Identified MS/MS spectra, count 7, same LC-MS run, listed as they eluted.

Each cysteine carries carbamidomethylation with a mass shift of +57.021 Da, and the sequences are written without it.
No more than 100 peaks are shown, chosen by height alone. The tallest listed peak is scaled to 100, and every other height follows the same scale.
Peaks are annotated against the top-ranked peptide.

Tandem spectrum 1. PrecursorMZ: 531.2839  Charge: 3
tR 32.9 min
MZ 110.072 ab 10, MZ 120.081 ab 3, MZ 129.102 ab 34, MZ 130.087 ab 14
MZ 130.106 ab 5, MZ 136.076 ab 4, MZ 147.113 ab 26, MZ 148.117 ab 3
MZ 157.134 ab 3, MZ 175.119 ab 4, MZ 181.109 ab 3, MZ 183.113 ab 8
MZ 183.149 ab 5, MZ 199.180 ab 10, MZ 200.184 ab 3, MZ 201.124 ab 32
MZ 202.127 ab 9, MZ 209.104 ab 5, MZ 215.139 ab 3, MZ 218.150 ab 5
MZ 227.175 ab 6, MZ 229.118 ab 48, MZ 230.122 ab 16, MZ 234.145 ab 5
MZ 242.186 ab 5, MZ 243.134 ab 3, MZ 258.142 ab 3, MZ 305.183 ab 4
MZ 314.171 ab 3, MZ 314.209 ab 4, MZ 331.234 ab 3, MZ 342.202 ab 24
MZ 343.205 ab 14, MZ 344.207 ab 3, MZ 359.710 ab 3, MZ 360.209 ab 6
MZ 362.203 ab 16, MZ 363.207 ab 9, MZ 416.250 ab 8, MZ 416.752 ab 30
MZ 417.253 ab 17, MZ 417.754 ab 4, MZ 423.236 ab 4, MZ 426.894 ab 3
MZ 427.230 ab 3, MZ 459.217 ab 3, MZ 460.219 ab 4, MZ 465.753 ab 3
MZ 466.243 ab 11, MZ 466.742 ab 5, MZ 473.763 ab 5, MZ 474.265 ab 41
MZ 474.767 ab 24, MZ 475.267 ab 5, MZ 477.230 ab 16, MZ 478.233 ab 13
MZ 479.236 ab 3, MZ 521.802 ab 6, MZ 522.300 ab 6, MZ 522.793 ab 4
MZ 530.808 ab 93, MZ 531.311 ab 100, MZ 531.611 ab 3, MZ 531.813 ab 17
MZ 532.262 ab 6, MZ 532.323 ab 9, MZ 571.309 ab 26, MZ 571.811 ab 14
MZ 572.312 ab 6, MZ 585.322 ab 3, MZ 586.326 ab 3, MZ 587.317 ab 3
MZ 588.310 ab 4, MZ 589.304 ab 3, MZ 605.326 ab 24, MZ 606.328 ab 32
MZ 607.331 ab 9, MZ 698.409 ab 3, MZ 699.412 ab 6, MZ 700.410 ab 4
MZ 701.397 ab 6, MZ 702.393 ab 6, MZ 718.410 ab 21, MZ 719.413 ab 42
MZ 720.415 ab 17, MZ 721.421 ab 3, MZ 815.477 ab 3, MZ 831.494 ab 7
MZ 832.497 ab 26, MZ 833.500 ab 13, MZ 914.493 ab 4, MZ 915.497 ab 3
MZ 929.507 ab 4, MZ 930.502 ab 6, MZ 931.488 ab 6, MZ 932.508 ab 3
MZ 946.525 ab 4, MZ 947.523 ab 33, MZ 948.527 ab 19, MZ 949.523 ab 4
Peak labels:
mz,ion
175.119,y1 +R
931.488,y7
466.243,y7^2
571.309,y9^2 +PI
426.894,y10^3 +H
243.134,b2 +IE
314.171,b3 +A
215.139,a2
110.072,immonium H
136.076,immonium Y
427.230,y10^3 13C
466.742,y7^2 13C
571.811,y9^2 13C
572.312,y9^2 13C2
Leading candidate: IEAHPIPENYRPR [0.90]
Elemental formula: C71H110N22O20
Intensity explained: 9%
Bond coverage: 5 of 12
Precursor neutral mass: 1590.830 Da
Order taken from the database: I1-E2, P5-I6, P7-P12
Another precursor seems to contribute: IDILKDSQK/2 at m/z 530.31, with y1 147.113, b2 229.118, b3 342.202, y3 362.203, y4 477.230, y5 605.326, b6 698.409, y6 718.410, y7 831.494, y8 946.525

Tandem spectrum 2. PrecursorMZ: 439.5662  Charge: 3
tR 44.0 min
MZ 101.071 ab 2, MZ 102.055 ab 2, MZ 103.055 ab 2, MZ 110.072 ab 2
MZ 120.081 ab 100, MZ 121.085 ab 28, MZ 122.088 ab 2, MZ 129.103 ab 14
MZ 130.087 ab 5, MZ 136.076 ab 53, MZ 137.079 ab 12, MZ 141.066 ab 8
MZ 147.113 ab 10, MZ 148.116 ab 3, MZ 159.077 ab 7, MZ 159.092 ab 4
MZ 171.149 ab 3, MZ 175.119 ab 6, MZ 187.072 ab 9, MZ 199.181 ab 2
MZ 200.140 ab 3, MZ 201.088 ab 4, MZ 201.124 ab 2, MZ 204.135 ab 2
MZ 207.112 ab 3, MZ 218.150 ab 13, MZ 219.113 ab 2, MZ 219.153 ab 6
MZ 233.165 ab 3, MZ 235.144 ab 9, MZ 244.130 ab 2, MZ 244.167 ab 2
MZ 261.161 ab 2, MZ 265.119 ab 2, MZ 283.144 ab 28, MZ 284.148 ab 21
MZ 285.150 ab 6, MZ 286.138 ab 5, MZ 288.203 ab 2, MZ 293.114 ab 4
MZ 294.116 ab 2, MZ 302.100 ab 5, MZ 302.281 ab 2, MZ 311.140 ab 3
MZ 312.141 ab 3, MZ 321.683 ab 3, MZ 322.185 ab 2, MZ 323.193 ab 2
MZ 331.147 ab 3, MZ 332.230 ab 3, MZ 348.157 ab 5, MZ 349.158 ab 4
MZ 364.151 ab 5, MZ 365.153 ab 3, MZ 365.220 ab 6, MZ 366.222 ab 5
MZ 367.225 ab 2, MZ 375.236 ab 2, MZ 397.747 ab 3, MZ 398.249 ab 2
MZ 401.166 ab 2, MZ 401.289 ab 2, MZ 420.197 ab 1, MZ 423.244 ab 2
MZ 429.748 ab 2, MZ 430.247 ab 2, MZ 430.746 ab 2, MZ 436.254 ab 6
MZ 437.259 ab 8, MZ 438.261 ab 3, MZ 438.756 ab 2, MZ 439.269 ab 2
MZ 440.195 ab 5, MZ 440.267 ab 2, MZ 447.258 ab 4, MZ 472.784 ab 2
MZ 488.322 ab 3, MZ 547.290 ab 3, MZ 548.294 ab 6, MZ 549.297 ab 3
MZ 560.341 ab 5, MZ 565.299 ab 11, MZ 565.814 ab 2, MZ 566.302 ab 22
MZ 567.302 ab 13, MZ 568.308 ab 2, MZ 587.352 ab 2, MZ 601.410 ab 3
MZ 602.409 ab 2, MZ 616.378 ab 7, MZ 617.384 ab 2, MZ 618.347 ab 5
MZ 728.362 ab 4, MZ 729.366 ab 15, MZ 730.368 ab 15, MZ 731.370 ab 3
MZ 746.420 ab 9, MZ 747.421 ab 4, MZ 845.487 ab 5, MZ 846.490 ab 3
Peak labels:
mz,ion
147.113,y1 +K
204.135,y2 +G
332.230,y3 +K
447.258,y4 +D
560.341,y5 +L
746.420,y6 +W
845.487,y7 +V
423.244,y7^2
472.784,y8^2 +V
565.814,y10^2 +GE
187.072,b2 +AD
129.103,y1-H2O
130.087,y1-NH3
159.077,a2
102.055,immonium E
159.092,immonium W
148.116,y1 13C
747.421,y6 13C
846.490,y7 13C
Leading candidate: ADGEVVWLDKGK [0.90]
Elemental formula: C59H93N15O19
Intensity explained: 14%
Bond coverage: 9 of 11
Precursor neutral mass: 1315.677 Da
Order taken from the database: A1-D2, G3-E4
Another precursor seems to contribute: FYEAFAK/2 at m/z 438.22, with y2 218.150, b2 311.140, y3 365.220, y4 436.254, y5 565.299, y6 728.362

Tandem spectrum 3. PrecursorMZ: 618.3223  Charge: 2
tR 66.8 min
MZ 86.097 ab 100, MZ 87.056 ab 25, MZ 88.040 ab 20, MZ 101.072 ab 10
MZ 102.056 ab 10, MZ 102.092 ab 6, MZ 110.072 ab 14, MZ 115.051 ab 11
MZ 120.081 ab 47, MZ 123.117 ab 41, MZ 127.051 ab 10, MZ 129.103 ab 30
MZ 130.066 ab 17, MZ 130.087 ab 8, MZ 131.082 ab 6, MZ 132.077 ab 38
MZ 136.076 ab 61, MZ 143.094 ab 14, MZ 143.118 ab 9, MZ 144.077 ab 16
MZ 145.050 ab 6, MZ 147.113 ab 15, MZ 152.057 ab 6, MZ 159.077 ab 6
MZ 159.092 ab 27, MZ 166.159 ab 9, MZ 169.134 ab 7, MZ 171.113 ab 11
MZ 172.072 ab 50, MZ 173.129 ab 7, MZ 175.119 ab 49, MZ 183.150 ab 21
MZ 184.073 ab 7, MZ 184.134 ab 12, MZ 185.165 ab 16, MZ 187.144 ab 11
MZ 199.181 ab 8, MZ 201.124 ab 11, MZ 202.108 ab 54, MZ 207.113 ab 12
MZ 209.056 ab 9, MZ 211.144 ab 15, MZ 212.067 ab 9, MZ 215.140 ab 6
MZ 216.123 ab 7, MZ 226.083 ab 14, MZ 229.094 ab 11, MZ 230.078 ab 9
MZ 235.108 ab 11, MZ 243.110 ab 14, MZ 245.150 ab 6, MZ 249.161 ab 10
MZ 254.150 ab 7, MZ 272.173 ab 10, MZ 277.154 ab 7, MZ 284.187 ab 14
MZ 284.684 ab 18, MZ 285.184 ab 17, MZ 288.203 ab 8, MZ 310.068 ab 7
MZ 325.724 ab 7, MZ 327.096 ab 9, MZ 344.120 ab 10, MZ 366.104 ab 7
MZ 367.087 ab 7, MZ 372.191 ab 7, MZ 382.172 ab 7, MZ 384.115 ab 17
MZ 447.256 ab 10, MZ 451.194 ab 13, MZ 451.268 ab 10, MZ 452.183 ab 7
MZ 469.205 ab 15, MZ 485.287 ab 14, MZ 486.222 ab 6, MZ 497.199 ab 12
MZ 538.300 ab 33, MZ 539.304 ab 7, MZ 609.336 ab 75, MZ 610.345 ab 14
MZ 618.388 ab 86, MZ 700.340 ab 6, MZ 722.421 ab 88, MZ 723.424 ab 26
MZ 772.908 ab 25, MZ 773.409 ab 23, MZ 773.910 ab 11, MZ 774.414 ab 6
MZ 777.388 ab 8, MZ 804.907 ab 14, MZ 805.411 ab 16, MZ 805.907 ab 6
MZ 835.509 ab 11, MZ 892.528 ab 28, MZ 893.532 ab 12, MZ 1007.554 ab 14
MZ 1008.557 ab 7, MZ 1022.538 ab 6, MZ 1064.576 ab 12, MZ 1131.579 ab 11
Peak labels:
mz,ion
175.119,y1 +R
288.203,y2 +L
451.268,y3 +Y
538.300,y4 +S
609.336,y5 +A
722.421,y6 +L
835.509,y7 +L
892.528,y8 +G
1007.554,y9 +D
1064.576,y10 +G
172.072,b2 +NG
229.094,b3 +G
344.120,b4 +D
212.067,b3-NH3
327.096,b4-NH3
384.115,b5-NH3
497.199,b6-NH3
87.056,a1
144.077,a2
115.051,int(GG)
131.082,int(AS-CO)
143.118,int(GL-CO)
159.077,int(AS)
171.113,int(GL)
230.078,int(GGD)
249.161,int(YL-CO)
277.154,int(YL)
86.097,immonium L/I
88.040,immonium D
136.076,immonium Y
539.304,y4 13C
610.345,y5 13C
723.424,y6 13C
893.532,y8 13C
1008.557,y9 13C
Leading candidate: NGGDGLLASYLR [0.99]
Elemental formula: C53H86N16O18
Intensity explained: 46%
Bond coverage: 10 of 11
Precursor neutral mass: 1234.630 Da
Order taken from the database: N1-G2

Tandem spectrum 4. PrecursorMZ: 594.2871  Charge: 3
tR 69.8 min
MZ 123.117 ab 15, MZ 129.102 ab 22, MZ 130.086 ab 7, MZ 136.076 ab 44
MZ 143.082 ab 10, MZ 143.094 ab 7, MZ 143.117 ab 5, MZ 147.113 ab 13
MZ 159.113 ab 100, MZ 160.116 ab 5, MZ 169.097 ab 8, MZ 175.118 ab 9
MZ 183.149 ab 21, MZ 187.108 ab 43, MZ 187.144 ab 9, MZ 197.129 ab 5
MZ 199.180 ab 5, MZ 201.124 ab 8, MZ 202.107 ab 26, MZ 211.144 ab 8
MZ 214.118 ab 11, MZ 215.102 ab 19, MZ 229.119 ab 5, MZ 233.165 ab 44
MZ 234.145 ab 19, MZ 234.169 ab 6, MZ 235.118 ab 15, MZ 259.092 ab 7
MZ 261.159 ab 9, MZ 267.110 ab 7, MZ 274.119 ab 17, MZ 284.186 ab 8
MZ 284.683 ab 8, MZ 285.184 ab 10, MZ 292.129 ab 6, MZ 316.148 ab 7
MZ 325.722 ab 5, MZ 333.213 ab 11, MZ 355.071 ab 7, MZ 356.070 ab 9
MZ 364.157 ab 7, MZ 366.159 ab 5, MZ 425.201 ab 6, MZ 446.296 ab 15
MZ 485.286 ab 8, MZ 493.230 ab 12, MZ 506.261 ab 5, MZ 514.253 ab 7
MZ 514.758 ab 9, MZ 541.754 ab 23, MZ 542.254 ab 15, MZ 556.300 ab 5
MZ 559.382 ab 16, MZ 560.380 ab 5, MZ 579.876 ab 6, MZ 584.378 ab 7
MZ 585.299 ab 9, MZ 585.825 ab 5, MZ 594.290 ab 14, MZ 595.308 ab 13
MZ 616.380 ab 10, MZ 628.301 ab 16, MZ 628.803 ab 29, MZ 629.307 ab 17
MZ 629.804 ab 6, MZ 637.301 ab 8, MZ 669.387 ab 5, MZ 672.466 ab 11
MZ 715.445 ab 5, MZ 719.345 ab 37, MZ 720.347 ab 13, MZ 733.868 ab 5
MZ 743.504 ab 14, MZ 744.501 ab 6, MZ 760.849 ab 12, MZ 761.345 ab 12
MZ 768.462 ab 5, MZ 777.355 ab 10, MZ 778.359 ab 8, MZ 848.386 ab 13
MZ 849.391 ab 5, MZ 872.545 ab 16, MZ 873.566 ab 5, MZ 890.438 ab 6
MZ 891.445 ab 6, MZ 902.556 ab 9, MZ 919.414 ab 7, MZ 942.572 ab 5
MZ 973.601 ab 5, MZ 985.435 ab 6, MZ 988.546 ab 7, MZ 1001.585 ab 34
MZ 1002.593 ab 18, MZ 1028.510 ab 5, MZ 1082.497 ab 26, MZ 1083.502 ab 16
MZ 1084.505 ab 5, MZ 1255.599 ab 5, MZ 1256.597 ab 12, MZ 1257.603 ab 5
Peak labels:
mz,ion
175.118,y1 +R
719.345,y6
848.386,y7 +E
493.230,y8^2 +H
1082.497,y9 +P
541.754,y9^2
760.849,y13^2
261.159,b2 +FL
233.165,a2
234.169,a2 13C
542.254,y9^2 13C
720.347,y6 13C
761.345,y13^2 13C
849.391,y7 13C
1083.502,y9 13C
1084.505,y9 13C2
Leading candidate: FLGSFFPHEPEFNGR [0.99]
Elemental formula: C85H113N21O22
Intensity explained: 21%
Bond coverage: 6 of 14
Precursor neutral mass: 1779.839 Da
Order taken from the database: F1-L2, G3-F6, P10-G14

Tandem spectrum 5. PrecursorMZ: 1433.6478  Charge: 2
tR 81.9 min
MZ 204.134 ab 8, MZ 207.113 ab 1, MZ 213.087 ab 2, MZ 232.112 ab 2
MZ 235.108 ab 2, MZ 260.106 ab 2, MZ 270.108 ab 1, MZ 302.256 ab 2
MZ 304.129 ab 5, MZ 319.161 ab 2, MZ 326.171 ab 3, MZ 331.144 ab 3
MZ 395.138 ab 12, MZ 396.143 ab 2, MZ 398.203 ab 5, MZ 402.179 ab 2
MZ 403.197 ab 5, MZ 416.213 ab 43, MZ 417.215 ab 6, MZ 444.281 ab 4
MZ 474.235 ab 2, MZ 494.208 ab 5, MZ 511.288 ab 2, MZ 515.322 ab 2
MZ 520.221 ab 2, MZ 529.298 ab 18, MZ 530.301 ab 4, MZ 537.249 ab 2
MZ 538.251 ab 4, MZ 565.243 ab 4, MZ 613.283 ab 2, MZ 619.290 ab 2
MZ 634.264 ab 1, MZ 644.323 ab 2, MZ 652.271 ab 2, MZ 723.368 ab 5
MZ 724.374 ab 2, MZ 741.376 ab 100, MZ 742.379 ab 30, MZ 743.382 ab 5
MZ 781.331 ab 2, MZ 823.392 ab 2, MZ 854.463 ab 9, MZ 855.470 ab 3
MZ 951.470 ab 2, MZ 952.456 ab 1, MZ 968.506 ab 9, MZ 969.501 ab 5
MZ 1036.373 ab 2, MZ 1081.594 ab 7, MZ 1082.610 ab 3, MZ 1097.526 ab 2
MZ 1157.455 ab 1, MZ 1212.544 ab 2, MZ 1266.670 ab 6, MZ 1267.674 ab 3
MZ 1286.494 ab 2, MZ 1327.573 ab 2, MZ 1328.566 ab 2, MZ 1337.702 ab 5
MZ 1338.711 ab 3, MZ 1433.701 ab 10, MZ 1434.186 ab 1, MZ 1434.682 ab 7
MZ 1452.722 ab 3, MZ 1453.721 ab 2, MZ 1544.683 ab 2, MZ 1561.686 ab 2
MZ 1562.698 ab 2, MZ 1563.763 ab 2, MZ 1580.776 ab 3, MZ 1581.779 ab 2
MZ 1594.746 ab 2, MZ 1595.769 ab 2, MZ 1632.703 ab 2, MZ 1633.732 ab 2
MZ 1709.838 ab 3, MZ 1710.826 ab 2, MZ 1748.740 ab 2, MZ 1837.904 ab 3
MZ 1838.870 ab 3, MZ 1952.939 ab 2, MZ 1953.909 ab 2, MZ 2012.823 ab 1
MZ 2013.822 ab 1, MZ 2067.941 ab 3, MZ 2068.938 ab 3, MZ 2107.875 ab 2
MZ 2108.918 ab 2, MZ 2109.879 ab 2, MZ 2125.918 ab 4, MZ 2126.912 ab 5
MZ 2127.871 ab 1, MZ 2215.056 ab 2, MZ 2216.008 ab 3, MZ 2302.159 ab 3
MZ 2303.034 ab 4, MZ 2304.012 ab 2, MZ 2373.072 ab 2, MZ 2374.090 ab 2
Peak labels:
mz,ion
204.134,y2 +GK
319.161,y3 +D
416.213,y4 +P
529.298,y5 +L
644.323,y6 +D
741.376,y7 +P
854.463,y8 +I
968.506,y9 +N
1081.594,y10 +L
1266.670,y12 +GQ
1337.702,y13 +A
1452.722,y14 +D
1580.776,y15 +Q
1709.838,y16 +E
1837.904,y18 +GA
1952.939,y19 +D
2067.941,y20 +D
2373.072,y23 +ASF
235.108,b2 +AY
395.138,b3 +C
494.208,b4 +V
565.243,b5 +A
652.271,b6 +S
1157.455,b11
1286.494,b12 +E
2012.823,b19
2125.918,b20 +I
398.203,y4-H2O
511.288,y5-H2O
723.368,y7-H2O
951.470,y9-NH3
1563.763,y15-NH3
634.264,b6-H2O
781.331,b7-H2O
2107.875,b20-H2O
2108.918,b20-NH3
207.113,a2
537.249,a5
213.087,int(PD)
232.112,int(CV-CO)
260.106,int(CV)
270.108,int(PDG)
326.171,int(IPD)
331.144,int(CVA)
538.251,int(PDLPD)
396.143,b3 13C
417.215,y4 13C
530.301,y5 13C
724.374,y7-H2O 13C
742.379,y7 13C
743.382,y7 13C2
855.470,y8 13C
969.501,y9 13C
1267.674,y12 13C
1338.711,y13 13C
1453.721,y14 13C
1581.779,y15 13C
2013.822,b19 13C
2068.938,y20 13C
2126.912,b20 13C
2374.090,y23 13C
Leading candidate: AYCVASFDDGAEQDAGQLNIPDLPDGK [0.99]
Elemental formula: C122H184N32O46S
Intensity explained: 79%
Bond coverage: 22 of 26
Precursor neutral mass: 2865.281 Da
Order taken from the database: A1-Y2, G10-A11, G16-Q17, G26-K27

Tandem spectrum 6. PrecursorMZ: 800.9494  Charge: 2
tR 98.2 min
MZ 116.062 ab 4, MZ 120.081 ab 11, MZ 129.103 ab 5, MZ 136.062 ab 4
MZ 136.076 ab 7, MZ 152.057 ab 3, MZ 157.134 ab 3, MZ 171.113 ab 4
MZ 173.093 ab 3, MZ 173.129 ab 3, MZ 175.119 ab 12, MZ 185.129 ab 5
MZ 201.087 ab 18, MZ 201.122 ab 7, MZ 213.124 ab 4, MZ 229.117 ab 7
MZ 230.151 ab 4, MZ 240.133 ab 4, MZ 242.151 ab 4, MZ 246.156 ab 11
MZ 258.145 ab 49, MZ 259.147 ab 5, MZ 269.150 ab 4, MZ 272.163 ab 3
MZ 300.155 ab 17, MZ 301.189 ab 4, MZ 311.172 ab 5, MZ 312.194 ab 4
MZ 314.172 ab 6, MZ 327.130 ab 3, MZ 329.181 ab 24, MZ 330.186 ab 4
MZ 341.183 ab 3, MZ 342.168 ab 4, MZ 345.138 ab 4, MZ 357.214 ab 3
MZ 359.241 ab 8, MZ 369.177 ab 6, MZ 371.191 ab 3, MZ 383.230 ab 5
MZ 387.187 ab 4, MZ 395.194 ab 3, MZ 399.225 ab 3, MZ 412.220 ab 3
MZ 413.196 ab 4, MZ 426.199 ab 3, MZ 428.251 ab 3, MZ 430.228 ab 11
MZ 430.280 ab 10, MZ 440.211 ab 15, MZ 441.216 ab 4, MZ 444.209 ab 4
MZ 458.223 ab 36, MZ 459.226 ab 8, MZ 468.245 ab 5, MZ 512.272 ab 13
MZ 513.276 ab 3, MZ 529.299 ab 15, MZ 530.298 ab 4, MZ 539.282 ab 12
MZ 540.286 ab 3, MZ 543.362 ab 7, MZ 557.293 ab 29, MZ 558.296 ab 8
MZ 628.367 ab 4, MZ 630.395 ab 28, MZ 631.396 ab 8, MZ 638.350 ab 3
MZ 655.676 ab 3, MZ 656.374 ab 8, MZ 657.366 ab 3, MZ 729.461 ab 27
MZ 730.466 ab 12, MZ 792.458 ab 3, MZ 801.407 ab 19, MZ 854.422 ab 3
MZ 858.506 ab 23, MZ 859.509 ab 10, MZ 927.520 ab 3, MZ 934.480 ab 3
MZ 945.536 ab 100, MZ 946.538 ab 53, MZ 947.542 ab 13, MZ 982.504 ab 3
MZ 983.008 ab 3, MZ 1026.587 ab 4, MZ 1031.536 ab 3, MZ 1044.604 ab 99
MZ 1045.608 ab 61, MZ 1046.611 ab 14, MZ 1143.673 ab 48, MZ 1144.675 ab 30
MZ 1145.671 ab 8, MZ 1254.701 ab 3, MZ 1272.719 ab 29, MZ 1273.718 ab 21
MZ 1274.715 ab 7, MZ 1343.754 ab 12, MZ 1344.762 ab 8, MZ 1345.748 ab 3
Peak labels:
mz,ion
175.119,y1 +R
246.156,y2 +A
359.241,y3 +L
430.280,y4 +A
543.362,y5 +L
630.395,y6 +S
729.461,y7 +V
858.506,y8 +E
945.536,y9 +S
1044.604,y10 +V
1143.673,y11 +V
1272.719,y12 +E
1343.754,y13 +A
258.145,b3 +SGL
329.181,b4 +A
458.223,b5 +E
557.293,b6 +V
927.520,y9-H2O
1026.587,y10-H2O
1254.701,y12-H2O
240.133,b3-H2O
311.172,b4-H2O
440.211,b5-H2O
539.282,b6-H2O
638.350,b7-H2O
854.422,b9-H2O
230.151,a3
301.189,a4
430.228,a5
529.299,a6
157.134,int(LA-CO)
171.113,int(GL)
173.093,int(AE-CO)
173.129,int(SL-CO)
185.129,int(LA)
201.087,int(AE)
201.122,int(SL)
229.117,int(EV)
242.151,int(GLA)
272.163,int(SLA)
300.155,int(AEV)
314.172,int(LAE)
371.191,int(GLAE)
399.225,int(AEVV)
259.147,b3 13C
330.186,b4 13C
441.216,b5-H2O 13C
459.226,b5 13C
530.298,a6 13C
540.286,b6-H2O 13C
558.296,b6 13C
631.396,y6 13C
730.466,y7 13C
859.509,y8 13C
946.538,y9 13C
947.542,y9 13C2
1045.608,y10 13C
1046.611,y10 13C2
1144.675,y11 13C
1145.671,y11 13C2
1273.718,y12 13C
1274.715,y12 13C2
1344.762,y13 13C
Leading candidate: SGLAEVVSEVSLALAR [0.99]
Elemental formula: C69H121N19O24
Intensity explained: 85%
Bond coverage: 13 of 15
Precursor neutral mass: 1599.884 Da
Order taken from the database: S1-L3

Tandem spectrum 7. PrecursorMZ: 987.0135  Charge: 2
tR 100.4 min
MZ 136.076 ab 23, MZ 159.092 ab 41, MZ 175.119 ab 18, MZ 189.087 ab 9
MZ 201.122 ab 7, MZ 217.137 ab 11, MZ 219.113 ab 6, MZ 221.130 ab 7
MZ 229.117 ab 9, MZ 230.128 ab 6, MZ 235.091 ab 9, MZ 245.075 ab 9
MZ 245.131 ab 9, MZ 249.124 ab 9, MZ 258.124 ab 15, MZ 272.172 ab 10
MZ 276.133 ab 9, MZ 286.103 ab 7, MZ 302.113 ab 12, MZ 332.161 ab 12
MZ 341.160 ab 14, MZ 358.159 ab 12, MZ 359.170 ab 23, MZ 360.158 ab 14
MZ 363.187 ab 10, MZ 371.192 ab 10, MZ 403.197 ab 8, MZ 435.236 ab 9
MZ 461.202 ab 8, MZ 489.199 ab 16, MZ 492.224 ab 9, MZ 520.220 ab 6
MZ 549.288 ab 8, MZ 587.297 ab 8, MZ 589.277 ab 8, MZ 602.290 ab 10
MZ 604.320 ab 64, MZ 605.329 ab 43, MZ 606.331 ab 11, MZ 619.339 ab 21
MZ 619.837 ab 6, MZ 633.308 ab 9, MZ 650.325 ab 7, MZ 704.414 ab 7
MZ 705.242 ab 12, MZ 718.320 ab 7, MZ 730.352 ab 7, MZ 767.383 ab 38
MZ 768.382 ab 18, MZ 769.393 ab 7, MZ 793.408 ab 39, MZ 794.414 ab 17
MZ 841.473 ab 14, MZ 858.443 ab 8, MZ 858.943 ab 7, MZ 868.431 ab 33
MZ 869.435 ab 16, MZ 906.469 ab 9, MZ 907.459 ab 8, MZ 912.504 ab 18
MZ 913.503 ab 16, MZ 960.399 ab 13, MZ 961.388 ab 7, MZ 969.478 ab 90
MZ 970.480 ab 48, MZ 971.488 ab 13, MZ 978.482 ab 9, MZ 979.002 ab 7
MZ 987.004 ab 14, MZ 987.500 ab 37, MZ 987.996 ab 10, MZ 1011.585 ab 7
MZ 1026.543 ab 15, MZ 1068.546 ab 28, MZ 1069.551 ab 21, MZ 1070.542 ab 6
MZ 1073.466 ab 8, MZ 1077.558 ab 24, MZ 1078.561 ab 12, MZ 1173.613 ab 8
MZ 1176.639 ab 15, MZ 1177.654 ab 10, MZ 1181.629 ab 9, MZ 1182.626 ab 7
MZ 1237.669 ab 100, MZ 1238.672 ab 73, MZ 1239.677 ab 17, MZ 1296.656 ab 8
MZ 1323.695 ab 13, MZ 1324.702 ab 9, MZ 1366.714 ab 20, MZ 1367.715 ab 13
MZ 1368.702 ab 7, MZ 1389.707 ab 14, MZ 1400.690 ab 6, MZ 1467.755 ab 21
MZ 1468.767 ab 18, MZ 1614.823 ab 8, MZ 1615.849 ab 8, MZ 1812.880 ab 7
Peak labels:
mz,ion
363.187,y3 +SEK
549.288,y5 +SV
793.408,y7 +PF
1077.558,y10 +GNI
1323.695,y12 +FV
219.113,b2 +FA
276.133,b3 +G
650.325,b6 +FNL
258.124,b3-H2O
520.220,b5-NH3
633.308,b6-NH3
794.414,y7 13C
1078.561,y10 13C
1324.702,y12 13C
Leading candidate: FAGFNLFVGNIPFSVSEK [0.90]
Elemental formula: C95H137N21O25
Intensity explained: 12%
Bond coverage: 7 of 17
Precursor neutral mass: 1972.012 Da
Order taken from the database: F1-A2, F4-L6, F7-V8, G9-I11, P12-F13, S14-V15, S16-K18
Another precursor seems to contribute: MLDELQDDISNSDWDLVTTYPNAFR/3 at m/z 986.79, with y1 175.119, b2 245.131, b3 360.158, b4 489.199, b5 602.290, y5 604.320, y6 767.383, y7 868.431, b8 960.399, y8 969.478, y9 1068.546, y10 1181.629, y11 1296.656

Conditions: Derived from Ectocarpus siliculosus. Sample details: strain: Ec32; material: histones from isolated nuclei; extract: acid-extracted histones, SDS-PAGE gel band, protease digest. The digesting enzyme was trypsin. Run on Q Exactive HF-X, fragmented with HCD.